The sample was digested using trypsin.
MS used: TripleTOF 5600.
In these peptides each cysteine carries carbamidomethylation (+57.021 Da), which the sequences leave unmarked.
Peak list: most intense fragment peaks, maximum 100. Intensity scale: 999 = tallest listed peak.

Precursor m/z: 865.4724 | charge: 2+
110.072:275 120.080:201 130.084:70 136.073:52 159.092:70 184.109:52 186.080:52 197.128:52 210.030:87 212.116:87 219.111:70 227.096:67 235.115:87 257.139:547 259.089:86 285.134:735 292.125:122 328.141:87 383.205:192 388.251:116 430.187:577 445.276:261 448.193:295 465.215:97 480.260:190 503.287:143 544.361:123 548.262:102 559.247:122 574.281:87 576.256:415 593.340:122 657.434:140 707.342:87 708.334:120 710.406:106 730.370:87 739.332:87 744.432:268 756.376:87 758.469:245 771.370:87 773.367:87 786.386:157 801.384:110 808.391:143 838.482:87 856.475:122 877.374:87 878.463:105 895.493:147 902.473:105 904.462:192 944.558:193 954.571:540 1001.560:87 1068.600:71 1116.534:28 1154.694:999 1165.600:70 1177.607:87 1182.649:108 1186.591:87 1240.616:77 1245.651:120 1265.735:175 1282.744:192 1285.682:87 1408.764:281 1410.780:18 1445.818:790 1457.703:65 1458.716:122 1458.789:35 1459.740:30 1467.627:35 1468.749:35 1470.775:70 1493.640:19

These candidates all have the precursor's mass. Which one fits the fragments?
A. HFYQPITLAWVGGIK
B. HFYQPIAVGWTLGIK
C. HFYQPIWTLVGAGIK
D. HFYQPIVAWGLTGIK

Answer: C
Ion types: b and y; matched: 9 for A, 9 for B, 15 for C and 9 for D.

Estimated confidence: 99%
Ion assignments:
* 388.25 = y4
* 445.28 = y5
* 657.43 = y7
* 758.47 = y8
* 944.56 = y9
* 1154.69 = y11
* 1282.74 = y12
* 1445.82 = y13
* 285.13 = b2
* 448.19 = b3
* 576.26 = b4
* 786.39 = b6
* 1186.59 = b9
* 1285.68 = b10
* 1470.78 = b13
* 130.08 = y1-NH3
* 1265.74 = y12-NH3
* 430.19 = b3-H2O
* 257.14 = a2
* 548.26 = a4
* 856.48 = precursor-H2O 2+
* 110.07 = immonium H
* 120.08 = immonium F
* 136.07 = immonium Y
* 159.09 = immonium W